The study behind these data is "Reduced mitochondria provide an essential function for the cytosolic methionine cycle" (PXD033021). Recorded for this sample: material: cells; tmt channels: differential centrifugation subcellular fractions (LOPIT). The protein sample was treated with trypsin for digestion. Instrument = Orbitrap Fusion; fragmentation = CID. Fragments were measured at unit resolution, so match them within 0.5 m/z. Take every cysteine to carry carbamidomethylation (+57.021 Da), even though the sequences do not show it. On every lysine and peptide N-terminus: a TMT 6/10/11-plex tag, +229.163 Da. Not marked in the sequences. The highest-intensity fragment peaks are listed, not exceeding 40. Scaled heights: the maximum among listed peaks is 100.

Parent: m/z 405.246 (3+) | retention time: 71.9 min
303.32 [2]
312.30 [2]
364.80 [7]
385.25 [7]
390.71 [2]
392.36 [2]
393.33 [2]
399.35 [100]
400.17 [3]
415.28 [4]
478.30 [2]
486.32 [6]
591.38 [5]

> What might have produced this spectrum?
TFLHTPLR, almost certain

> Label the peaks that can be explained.
312.30 (y5 2+), 364.80 (b4 2+), 385.25 (y3), 399.35 (prec-H2O 3+), 415.28 (b5 2+), 478.30 (b2), 486.32 (y4), 591.38 (b3)

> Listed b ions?
b2, b3, b4 and b5.

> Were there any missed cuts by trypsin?
Zero missed sites.

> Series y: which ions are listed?
y3, y4 and y5.